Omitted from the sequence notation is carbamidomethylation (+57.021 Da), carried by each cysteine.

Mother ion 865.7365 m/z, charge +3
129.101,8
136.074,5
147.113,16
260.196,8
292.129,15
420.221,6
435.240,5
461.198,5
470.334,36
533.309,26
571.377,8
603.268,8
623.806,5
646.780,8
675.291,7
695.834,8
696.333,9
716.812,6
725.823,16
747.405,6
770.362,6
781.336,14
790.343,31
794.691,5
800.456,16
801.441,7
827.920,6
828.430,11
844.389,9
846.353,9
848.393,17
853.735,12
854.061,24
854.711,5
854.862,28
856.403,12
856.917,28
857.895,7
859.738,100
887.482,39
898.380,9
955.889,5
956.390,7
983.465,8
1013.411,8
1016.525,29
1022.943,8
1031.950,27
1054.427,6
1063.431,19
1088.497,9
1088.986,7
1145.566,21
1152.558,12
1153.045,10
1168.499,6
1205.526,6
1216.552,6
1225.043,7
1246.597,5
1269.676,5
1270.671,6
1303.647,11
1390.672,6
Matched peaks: 147.11 [y1 +K], 260.20 [y2 +L], 470.33 [y4 +PL], 571.38 [y5 +T], 800.46 [y7 +DN], 887.48 [y8 +S], 1016.53 [y9 +E], 1145.57 [y10 +E], 1246.60 [y11 +T], 623.81 [y11²⁺], 1303.65 [y12 +G], 1390.67 [y13 +S], 695.83 [y13²⁺], 1031.95 [y19²⁺], 1088.50 [y20²⁺ +L], 1152.56 [y21²⁺ +K], 1216.55 [y22²⁺ +Q], 292.13 [b2 +YQ], 420.22 [b3 +K], 533.31 [b4 +L], 1205.53 [b10], 603.27 [b10²⁺], 646.78 [b11²⁺ +S], 675.29 [b12²⁺ +G], 725.82 [b13²⁺ +T], 790.34 [b14²⁺ +E], 854.86 [b15²⁺ +E], 898.38 [b16²⁺ +S], 955.89 [b17²⁺ +D], 1063.43 [b19²⁺ +NT], 1168.50 [b21²⁺ +PL], 1225.04 [b22²⁺ +L], 129.10 [y1-H2O], 435.24 [y8-H2O²⁺], 1022.94 [y19-H2O²⁺], 716.81 [b13-H2O²⁺], 781.34 [b14-H2O²⁺], 846.35 [b15-NH3²⁺], 1054.43 [b19-H2O²⁺], 859.74 [parent-H2O³⁺], 136.07 [Imm-Y], 696.33 [y13²⁺ M+1], 956.39 [b17²⁺ M+1]
Best hit: YQKLPSDEDESGTEESDNTPLLK
P(correct): 99%
Modifications: none; Mass error: +0.2 ppm; Bond coverage: 16 of 22

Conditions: The sample: run type: standard. Ion dissociation was performed by HCD. The peptides are synthetic standards.